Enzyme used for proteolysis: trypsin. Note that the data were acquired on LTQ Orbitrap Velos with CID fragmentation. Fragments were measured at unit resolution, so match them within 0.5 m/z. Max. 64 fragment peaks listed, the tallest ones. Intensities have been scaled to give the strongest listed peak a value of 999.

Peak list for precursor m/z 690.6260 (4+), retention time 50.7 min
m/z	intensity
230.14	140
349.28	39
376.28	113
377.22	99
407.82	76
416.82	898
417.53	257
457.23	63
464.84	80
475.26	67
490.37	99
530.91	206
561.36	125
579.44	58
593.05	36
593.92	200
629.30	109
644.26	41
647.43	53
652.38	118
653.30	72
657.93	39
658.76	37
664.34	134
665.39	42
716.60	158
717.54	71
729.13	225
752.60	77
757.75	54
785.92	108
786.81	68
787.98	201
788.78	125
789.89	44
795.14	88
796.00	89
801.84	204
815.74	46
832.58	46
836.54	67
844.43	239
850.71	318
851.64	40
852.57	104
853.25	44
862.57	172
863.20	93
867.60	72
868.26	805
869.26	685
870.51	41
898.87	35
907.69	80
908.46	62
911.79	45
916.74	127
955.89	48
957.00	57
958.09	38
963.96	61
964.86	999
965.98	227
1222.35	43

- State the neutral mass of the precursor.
  M = (m/z − 1.00728) × 4 = 2758.475 Da.

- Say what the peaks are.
  376.28: y1 +K[TMT6plex]
832.58: y5
416.82: y5++
530.91: y7++ +LD
652.38: y9++ +NE
752.60: y11++ +AE
787.98: y12++ +A
852.57: y13++ +E
916.74: y14++ +Q
795.14: y19+++
490.37: b2 +[TMT6plex]-FL
561.36: b3 +A
464.84: b6++ +NPR
664.34: b10++
729.13: b11++ +E
785.92: b12++ +N
850.71: b13++ +E
964.86: b15++ +LD
349.28: a1
647.43: a4
629.30: y3-NH3 or b9++

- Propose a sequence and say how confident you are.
  [TMT6plex]-FLANPRQEAAENELDVSNRK[TMT6plex]
Estimated probability: 99%